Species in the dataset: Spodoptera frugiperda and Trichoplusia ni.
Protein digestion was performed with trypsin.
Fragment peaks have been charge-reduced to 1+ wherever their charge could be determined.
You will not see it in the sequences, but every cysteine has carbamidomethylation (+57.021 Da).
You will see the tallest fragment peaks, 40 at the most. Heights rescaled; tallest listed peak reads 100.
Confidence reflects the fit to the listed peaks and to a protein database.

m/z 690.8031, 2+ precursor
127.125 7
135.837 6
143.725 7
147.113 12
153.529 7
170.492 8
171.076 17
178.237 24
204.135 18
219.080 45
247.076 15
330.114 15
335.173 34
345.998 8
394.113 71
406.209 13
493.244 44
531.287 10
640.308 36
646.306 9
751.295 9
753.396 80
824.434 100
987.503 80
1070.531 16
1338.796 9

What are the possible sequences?
DMM[Oxidation]YALFSAMGK [0.99]

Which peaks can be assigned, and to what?
147.113 is y1, 204.135 is y2, 219.080 is a2, 247.076 is b2, 330.114 is b3-CH4SO, 335.173 is y3, 394.113 is b3, 406.209 is y4, 493.244 is y5, 640.308 is y6, 753.396 is y7, 824.434 is y8, 987.503 is y9, 1070.531 is y10-CH4SO

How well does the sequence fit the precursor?
Referenced to the computed m/z of 690.8035, the error is -0.5 ppm.

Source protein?
ELAV-like protein 1 (LOC118267437, A0A9R0EJ76, Spodoptera frugiperda), residues 33 to 44; number of other genes with the same peptide: 2.

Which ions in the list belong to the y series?
y1, y2, y3, y4, y5, y6, y7, y8 and y9.